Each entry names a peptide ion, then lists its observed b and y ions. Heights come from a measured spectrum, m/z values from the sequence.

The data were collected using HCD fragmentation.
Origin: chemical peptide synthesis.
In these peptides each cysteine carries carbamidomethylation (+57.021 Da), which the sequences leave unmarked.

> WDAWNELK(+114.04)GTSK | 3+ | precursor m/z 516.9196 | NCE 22
• 147.113[60] "y1"
• 234.145[110] "y2"
• 302.114[350] "b2"
• 317.680[230] "y5^2"
• 335.193[50] "y3"
• 373.151[120] "b3"
• 374.222[200] "y6^2"
• 392.214[740] "y4"
• 438.743[70] "y7^2"
• 495.764[120] "y8^2"
• 559.230[50] "b4"
• 579.272[40] "b8^2"
• 588.804[270] "y9^2"
• 624.323[990] "y10^2"
• 634.352[850] "y5"
• 673.273[110] "b5"
• 681.836[1000] "y11^2"
• 701.823[130] "b11^2"
• 747.436[290] "y6"
• 802.315[300] "b6"
• 876.479[100] "y7"
• 915.400[50] "b7"
• 990.521[100] "y8"

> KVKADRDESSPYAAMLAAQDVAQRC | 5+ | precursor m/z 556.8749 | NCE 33
• 179.048[190] "y1"
• 228.171[20] "b2"
• 232.108[10] "y3^2"
• 267.626[60] "y4^2"
• 335.150[110] "y2"
• 405.211[30] "b11^3"
• 438.703[20] "y7^2"
• 463.208[330] "y3"
• 474.222[20] "y8^2"
• 483.244[50] "b13^3"
• 506.923[80] "b14^3"
• 515.270[20] "b9^2"
• 534.245[1000] "y4"
• 550.603[20] "b15^3"
• 558.786[360] "b10^2"
• 566.282[10] "y10^2"
• 588.298[30] "b16^3"
• 607.312[110] "b11^2"
• 611.977[10] "b17^3"
• 633.314[150] "y5"
• 688.844[260] "b12^2"
• 724.362[360] "b13^2"
• 748.341[190] "y6"
• 759.881[600] "b14^2"
• 825.401[270] "b15^2"
• 876.399[50] "y7"
• 881.943[70] "b16^2"
• 917.462[40] "b17^2"
• 947.436[50] "y8"
• 952.980[10] "b18^2"
• 1018.473[40] "y9"

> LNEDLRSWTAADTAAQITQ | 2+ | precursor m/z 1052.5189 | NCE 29
• 147.076[470] "y1"
• 228.134[70] "b2"
• 248.124[1000] "y2"
• 357.177[40] "b3"
• 361.208[210] "y3"
• 472.204[60] "b4"
• 489.267[180] "y4"
• 560.304[70] "y5"
• 585.288[50] "b5"
• 593.796[50] "b10^2"
• 629.315[120] "b11^2"
• 686.828[160] "b12^2"
• 732.389[20] "y7"
• 737.352[460] "b13^2"
• 741.389[200] "b6"
• 772.871[280] "b14^2"
• 808.389[240] "b15^2"
• 828.421[70] "b7"
• 847.416[20] "y8"
• 872.418[200] "b16^2"
• 918.453[30] "y9"
• 928.961[180] "b17^2"
• 979.484[130] "b18^2"
• 1014.500[270] "b8"
• 1115.548[250] "b9"
• 1186.585[330] "b10"
• 1257.622[400] "b11"
• 1372.649[500] "b12"
• 1473.697[210] "b13"
• 1519.750[50] "y14"
• 1544.734[390] "b14"
• 1615.771[520] "b15"
• 1632.834[30] "y15"
• 1743.830[440] "b16"
• 1856.914[270] "b17"

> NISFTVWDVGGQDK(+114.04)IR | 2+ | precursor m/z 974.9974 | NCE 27
• 175.119[100] "y1"
• 228.134[240] "b2"
• 563.282[140] "b5"
• 644.326[260] "y10^2"
• 662.351[100] "b6"
• 817.918[100] "y13^2"
• 830.448[230] "y6"
• 848.430[90] "b7"
• 861.434[180] "y14^2"
• 887.469[730] "y7"
• 986.538[330] "y8"
• 1101.565[590] "y9"
• 1287.644[1000] "y10"
• 1386.712[350] "y11"
• 1487.760[240] "y12"